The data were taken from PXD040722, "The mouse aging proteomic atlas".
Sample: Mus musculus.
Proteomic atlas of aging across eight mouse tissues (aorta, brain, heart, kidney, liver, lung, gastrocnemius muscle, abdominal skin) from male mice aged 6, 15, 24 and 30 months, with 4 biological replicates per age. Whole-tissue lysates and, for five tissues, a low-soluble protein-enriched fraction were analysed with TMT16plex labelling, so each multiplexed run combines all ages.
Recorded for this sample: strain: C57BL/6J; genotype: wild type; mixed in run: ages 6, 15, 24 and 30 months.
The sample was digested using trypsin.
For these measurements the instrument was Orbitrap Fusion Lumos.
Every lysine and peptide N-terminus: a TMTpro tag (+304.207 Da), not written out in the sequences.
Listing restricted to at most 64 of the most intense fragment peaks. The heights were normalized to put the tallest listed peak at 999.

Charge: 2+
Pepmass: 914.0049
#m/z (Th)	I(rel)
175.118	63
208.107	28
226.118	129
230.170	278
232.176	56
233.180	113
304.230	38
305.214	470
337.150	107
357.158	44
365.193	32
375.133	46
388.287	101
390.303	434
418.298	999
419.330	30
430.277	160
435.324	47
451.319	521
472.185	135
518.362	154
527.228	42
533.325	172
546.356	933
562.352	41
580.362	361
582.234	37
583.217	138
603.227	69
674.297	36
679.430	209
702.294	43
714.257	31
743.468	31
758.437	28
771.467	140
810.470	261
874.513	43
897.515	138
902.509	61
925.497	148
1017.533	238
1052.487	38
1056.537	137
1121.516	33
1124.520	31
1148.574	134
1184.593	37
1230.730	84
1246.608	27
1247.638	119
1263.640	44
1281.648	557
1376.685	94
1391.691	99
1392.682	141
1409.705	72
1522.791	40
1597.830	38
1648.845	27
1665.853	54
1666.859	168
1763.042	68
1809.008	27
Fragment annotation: 226.118 is internal-QP, 305.214 is cleaved tag, 357.158 is internal-PQM, 375.133 is internal-QMD, 390.303 is a1, 418.298 is b1, 451.319 is y1, 472.185 is internal-PQMD, 518.362 is a2, 546.356 is b2, 562.352 is y2-H2O, 580.362 is y2, 603.227 is internal-PQMDM, 679.430 is y3, 702.294 is internal-PQMDMV, 743.468 is a4, 771.467 is b4, 810.470 is y4, 874.513 is a5, 902.509 is b5, 925.497 is y5, 1017.533 is b6, 1056.537 is y6, 1148.574 is b7, 1184.593 is y7, 1247.638 is b8, 1263.640 is y8-H2O, 1281.648 is y8, 1376.685 is b9, 1391.691 is y9-H2O, 1392.682 is y9-NH3, 1409.705 is y9
Likeliest peptide: IQPQMDMVEK (0.99)
Monoisotopic mass: 1825.9927 Da
Mass error: +1.4 ppm
Intensity explained: 75%
Bonds covered: 9 of 9
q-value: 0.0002
Protein match: Ketosamine-3-kinase (Fn3krp, Q8K274)
Protein positions: 173-182
Observed mass: 1825.995 Da
Order not shown by the fragments: none